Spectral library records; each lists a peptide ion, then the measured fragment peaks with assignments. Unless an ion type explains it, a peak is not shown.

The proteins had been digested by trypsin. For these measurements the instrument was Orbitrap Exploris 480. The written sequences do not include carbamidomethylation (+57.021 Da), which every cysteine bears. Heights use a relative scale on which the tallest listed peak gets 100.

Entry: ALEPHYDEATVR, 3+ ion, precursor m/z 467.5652
110.071; 26 imm H / 136.076; 10 imm Y / 157.133; 42 a2 / 175.119; 12 y1 / 185.128; 13 b2 / 215.139; 6 int(LE-28)
235.119; 16 int(PH) / 243.134; 4 int(LE) / 301.130; 5 int(HY) / 446.272; 7 y4 / 575.314; 15 y5 / 690.341; 31 y6
853.404; 70 y7 / 972.455; 4 y8-18 / 990.464; 100 y8 / 1087.517; 38 y9 / 1198.548; 32 y10-18
Match confidence: 0.99

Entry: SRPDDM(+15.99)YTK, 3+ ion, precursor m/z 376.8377
129.102; 100 y1-18 / 130.086; 36 y1-17 / 136.076; 26 imm Y / 147.113; 52 y1 / 227.114; 45 b2-17 / 244.141; 20 b2
248.161; 25 y2 / 411.224; 19 y3 / 456.220; 29 b4 / 553.236; 10 b5-18 / 571.247; 78 b5
Match confidence: 0.99

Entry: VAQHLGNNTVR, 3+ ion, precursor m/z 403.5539
110.071; 29 imm H / 143.118; 15 a2 / 171.113; 8 b2 / 175.119; 19 y1 / 200.103; 6 int(AQ) / 223.155; 10 int(HL-28)
251.150; 10 int(HL) / 274.188; 9 y2 / 337.162; 22 int(AQH) / 375.235; 6 y3 / 489.279; 9 y4 / 603.319; 9 y5
643.317; 18 y6-17 / 660.342; 100 y6 / 756.399; 18 y7-17 / 773.426; 87 y7 / 893.455; 28 y8-17 / 910.484; 96 y8
1020.533; 34 y9-18 / 1092.557; 7 y10-17 / 1109.580; 23 y10
Match confidence: 0.99

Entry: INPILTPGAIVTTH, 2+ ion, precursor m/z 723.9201
110.071; 27 imm H / 156.077; 37 y1 / 228.135; 34 b2 / 324.228; 21 int(PIL) / 325.187; 20 b3 / 358.173; 17 y3
425.276; 11 int(PILT) / 438.271; 23 b4 / 457.241; 11 y4 / 539.321; 14 int(PGAIVT) / 795.436; 100 y8 / 896.483; 49 y9
1009.569; 59 y10 / 1219.701; 25 y12
Match confidence: 0.99

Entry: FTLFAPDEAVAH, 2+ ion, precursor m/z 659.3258
120.081; 28 imm F / 156.077; 17 y1 / 187.144; 6 int(TL-28) / 215.139; 5 int(TL) / 221.129; 22 a2 / 227.114; 23 y2
231.113; 37 b2-18 / 233.165; 12 int(LF-28) / 249.124; 23 b2 / 261.160; 12 int(LF) / 326.182; 11 y3 / 342.130; 12 int(PDE)
344.197; 35 b3-18 / 362.208; 13 b3 / 397.220; 8 y4 / 413.166; 30 int(APDE) / 512.235; 16 int(PDEAV) / 526.262; 11 y5
583.272; 26 int(PDEAVA) / 641.288; 8 y6 / 738.341; 100 y7 / 809.379; 50 y8 / 956.446; 35 y9 / 1069.530; 14 y10
Match confidence: 0.99

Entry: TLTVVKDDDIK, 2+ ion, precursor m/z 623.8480
129.102; 27 y1-18 / 130.086; 11 y1-17 / 147.113; 26 y1 / 173.128; 10 int(TV-28) / 187.144; 70 a2 / 201.123; 9 int(TV)
215.139; 27 b2 / 228.171; 3 int(VK) / 260.197; 34 y2 / 298.176; 16 b3-18 / 316.186; 15 b3 / 375.224; 4 y3
397.244; 15 b4-18 / 415.254; 6 b4 / 474.183; 12 int(KDDD) / 490.251; 8 y4 / 496.313; 3 b5-18 / 587.267; 13 y5-18
605.277; 17 y5 / 715.361; 3 y6-18 / 733.372; 37 y6 / 814.429; 4 y7-18 / 832.440; 65 y7 / 931.508; 36 y8
969.487; 7 b9-18 / 987.498; 29 b9 / 1014.547; 9 y9-18 / 1032.556; 100 y9 / 1145.638; 8 y10
Match confidence: 0.99